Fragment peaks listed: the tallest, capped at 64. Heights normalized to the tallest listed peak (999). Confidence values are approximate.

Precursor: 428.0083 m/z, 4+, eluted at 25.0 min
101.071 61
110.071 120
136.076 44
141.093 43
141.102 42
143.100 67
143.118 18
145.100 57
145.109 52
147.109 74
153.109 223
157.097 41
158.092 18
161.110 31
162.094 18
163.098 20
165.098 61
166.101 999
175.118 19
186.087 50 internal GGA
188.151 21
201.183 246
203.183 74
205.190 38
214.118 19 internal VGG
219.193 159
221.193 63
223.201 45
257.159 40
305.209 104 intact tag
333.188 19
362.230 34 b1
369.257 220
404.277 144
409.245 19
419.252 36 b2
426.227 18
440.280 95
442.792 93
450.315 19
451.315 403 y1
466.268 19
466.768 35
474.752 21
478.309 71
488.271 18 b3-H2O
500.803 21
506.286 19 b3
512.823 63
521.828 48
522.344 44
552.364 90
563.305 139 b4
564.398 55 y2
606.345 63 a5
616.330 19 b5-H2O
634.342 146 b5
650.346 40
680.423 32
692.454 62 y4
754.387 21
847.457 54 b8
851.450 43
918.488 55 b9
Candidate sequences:
#1 (+304.21)-GGSGAVGGAVGALK(+304.21) [99%]
PTMs: an iTRAQ 8-plex tag on the N-terminus and an iTRAQ 8-plex tag on K14
Elemental formula: C60[13C]14H129N21[15N]2O22
Explained intensity: 25%
Order taken from the database: V6-G8, G11-A12

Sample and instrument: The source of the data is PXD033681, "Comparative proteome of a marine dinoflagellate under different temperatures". This sample is of Prorocentrum donghaiense origin. Experimental condition: material: cells; medium: K medium in filtered seawater (30 psu); itraq mix: 19, 22, 25 and 28 °C, two biological replicates each. Cleaved with trypsin. Fragment spectra were generated by HCD and measured on Q Exactive.